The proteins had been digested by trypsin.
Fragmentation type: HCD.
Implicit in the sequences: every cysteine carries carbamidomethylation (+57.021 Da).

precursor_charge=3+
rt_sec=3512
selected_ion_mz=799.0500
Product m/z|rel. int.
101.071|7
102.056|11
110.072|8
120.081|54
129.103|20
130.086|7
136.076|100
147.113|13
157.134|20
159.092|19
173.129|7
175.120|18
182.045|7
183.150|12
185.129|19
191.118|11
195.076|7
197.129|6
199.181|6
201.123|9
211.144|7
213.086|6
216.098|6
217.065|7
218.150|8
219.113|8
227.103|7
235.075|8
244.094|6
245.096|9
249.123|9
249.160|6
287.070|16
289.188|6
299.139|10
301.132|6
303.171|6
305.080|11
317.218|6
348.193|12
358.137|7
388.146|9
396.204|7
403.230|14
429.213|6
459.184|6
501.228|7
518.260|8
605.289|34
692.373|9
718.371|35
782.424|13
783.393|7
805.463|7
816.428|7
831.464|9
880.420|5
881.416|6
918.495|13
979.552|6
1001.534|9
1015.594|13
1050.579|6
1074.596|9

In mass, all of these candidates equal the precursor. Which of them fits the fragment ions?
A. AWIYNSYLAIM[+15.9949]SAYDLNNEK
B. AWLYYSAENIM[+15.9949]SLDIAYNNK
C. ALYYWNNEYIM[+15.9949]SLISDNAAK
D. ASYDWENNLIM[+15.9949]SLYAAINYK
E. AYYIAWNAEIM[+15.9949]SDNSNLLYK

Option C: ALYYWNNEYIM[+15.9949]SLISDNAAK. Count of matched b and y ions: 1 for A, 1 for B, 11 for C, 1 for D and 1 for E.

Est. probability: 0.99
Fragment matches: 102.056: immonium E; 129.103: y1-H2O; 130.086: y1-NH3; 136.076: immonium Y; 147.113: y1; 157.134: a2; 159.092: immonium W; 185.129: b2; 201.123: y2-NH3; 216.098: internal NE-CO; 217.065: internal M[+15.9949]S-H2O; 218.150: y2; 235.075: internal M[+15.9949]S; 244.094: internal NE; 289.188: y3; 301.132: internal WN; 348.193: b3; 358.137: internal NNE; 388.146: internal SDNA; 403.230: y4; 501.228: y5-NH3; 518.260: y5; 605.289: y6; 718.371: y7; 831.464: y8; 918.495: y9; 1001.534: y10-CH4SO